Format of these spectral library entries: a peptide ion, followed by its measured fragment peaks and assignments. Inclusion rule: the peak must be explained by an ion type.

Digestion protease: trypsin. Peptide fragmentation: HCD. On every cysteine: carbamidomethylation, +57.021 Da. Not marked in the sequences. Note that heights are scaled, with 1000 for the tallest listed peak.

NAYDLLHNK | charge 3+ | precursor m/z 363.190
mz:84.082 | intensity:240 | assignment:immonium K-NH3
mz:86.097 | intensity:1000 | assignment:immonium L/I
mz:87.056 | intensity:232 | assignment:a1
mz:88.040 | intensity:82 | assignment:immonium D
mz:110.072 | intensity:597 | assignment:immonium H
mz:129.102 | intensity:137 | assignment:y1-H2O
mz:130.086 | intensity:75 | assignment:y1-NH3
mz:136.076 | intensity:688 | assignment:immonium Y
mz:147.113 | intensity:94 | assignment:y1
mz:158.093 | intensity:186 | assignment:a2
mz:169.061 | intensity:77 | assignment:b2-NH3
mz:186.088 | intensity:49 | assignment:b2
mz:199.611 | intensity:44 | assignment:y3++
mz:201.124 | intensity:329 | assignment:internal DL-CO
mz:229.119 | intensity:87 | assignment:internal DL
mz:244.130 | intensity:33 | assignment:y2-NH3
mz:251.103 | intensity:42 | assignment:internal YD-CO
mz:251.150 | intensity:89 | assignment:internal LH
mz:252.109 | intensity:98 | assignment:internal HN
mz:256.154 | intensity:34 | assignment:y4++
mz:261.156 | intensity:179 | assignment:y2
mz:279.098 | intensity:54 | assignment:internal YD
mz:312.695 | intensity:70 | assignment:y5++
mz:365.195 | intensity:42 | assignment:internal LHN
mz:370.209 | intensity:166 | assignment:y6++
mz:381.188 | intensity:35 | assignment:y3-NH3
mz:398.215 | intensity:224 | assignment:y3
mz:479.263 | intensity:34 | assignment:internal DLLH
mz:511.300 | intensity:171 | assignment:y4
mz:624.383 | intensity:46 | assignment:y5
mz:739.411 | intensity:71 | assignment:y6
Estimated probability: 0.99

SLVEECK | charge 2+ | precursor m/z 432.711
mz:60.045 | intensity:67 | assignment:a1
mz:72.082 | intensity:272 | assignment:immonium V
mz:84.045 | intensity:24 | assignment:immonium E-H2O
mz:84.081 | intensity:79 | assignment:immonium K-NH3
mz:86.097 | intensity:297 | assignment:immonium L/I
mz:102.055 | intensity:29 | assignment:immonium E
mz:129.103 | intensity:209 | assignment:y1-H2O
mz:130.086 | intensity:36 | assignment:y1-NH3
mz:133.043 | intensity:56 | assignment:immonium C(cam)
mz:147.113 | intensity:107 | assignment:y1
mz:173.129 | intensity:1000 | assignment:a2
mz:183.113 | intensity:15 | assignment:b2-H2O
mz:201.124 | intensity:291 | assignment:b2
mz:229.118 | intensity:62 | assignment:internal VE
mz:259.093 | intensity:13 | assignment:internal EE
mz:289.133 | intensity:22 | assignment:y2-H2O
mz:290.081 | intensity:24 | assignment:internal EC
mz:290.116 | intensity:12 | assignment:y2-NH3
mz:307.144 | intensity:204 | assignment:y2
mz:332.652 | intensity:12 | assignment:y5++
mz:358.160 | intensity:35 | assignment:internal VEE
mz:418.176 | intensity:84 | assignment:y3-H2O
mz:436.187 | intensity:76 | assignment:y3
mz:547.219 | intensity:64 | assignment:y4-H2O
mz:565.229 | intensity:139 | assignment:y4
mz:664.297 | intensity:241 | assignment:y5
Estimated probability: 0.99